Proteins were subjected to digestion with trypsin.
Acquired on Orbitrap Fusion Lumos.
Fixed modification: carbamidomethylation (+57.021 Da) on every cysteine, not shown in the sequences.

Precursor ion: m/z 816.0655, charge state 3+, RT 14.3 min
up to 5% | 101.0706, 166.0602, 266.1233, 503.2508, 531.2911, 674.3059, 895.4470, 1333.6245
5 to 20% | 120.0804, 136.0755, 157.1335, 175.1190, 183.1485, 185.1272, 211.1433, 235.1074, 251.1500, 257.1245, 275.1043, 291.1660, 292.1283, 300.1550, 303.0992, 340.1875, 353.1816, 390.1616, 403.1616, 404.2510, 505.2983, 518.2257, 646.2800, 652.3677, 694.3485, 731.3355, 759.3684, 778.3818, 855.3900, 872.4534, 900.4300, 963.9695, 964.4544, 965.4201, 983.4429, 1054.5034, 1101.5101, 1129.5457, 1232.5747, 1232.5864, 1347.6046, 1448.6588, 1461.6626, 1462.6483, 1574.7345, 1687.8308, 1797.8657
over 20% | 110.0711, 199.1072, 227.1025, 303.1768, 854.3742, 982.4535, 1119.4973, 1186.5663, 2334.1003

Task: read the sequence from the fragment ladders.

Precursor at m/z 816.0655 and 3+, hence neutral mass 2445.175 Da.

The y ions, taken from the C-terminus, build up from water plus a proton (19.018):
y1 175.1190: +156.1012 = R
y2 303.1768: +128.0578 = Q
y4 531.2911: +228.1143 = a gap, perhaps D + L/I, or E + V
y5 694.3485: +163.0574 = Y
y6 854.3742: +160.0257 = C(+57.02)
y8 1119.4973: +265.1231 = a gap, perhaps H + Q
y9 1232.5864: +113.0891 = L/I
y10 1347.6046: +115.0182 = D
y11 1461.6626: +114.0580 = N
y12 1574.7345: +113.0719 = L/I
y13 1687.8308: +113.0963 = L/I
From the final y ion to the whole peptide (MH+): 758.35 = a gap of unknown composition

Take a proton (1.007) as the start and read the b series from the N-terminus:
b2 211.1433: +210.1360 = a gap, perhaps L/I + P
b3 340.1875: +129.0442 = E
b4 503.2508: +163.0633 = Y
b6 759.3684: +256.1176 = maybe Q + Q
b7 872.4534: +113.0850 = L/I

Together the steps give (210.1360 Da)EY(256.1176 Da)LLNDL(265.1231 Da)CY(228.1143 Da)QR, with each open stretch written as its mass. Read L as L or I.

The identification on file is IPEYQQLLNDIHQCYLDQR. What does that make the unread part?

IP accounts for the 210.1360 gap (calc. 210.137).
QQ accounts for the 256.1176 gap (calc. 256.117).
HQ accounts for the 265.1231 gap (calc. 265.117).
LD accounts for the 228.1143 gap (calc. 228.111).
Total: 2445.175 Da calculated, 2445.175 Da from the precursor.

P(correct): 99%
Peaks accounted for: 101.0706: Imm-Q | 110.0711: Imm-H | 136.0755: Imm-Y | 175.1190: y1 | 183.1485: a2 | 199.1072: PE-CO internal | 211.1433: b2 | 227.1025: PE internal | 251.1500: IH internal | 257.1245: QQ internal | 266.1233: HQ internal | 292.1283: YQ internal | 303.1768: y2 | 340.1875: b3 | 503.2508: b4 | 518.2257: PEYQ internal | 531.2911: y4 | 646.2800: PEYQQ internal | 674.3059: y10^2 | 694.3485: y5 | 731.3355: y11^2 | 759.3684: b6 | 854.3742: y6 | 872.4534: b7 | 963.9695: y15-NH3^2 | 965.4201: y7-NH3 | 982.4535: y7 | 1101.5101: y8-H2O | 1119.4973: y8 | 1232.5864: y9 | 1347.6046: y10 | 1461.6626: y11 | 1574.7345: y12 | 1687.8308: y13 | 1797.8657: y14-H2O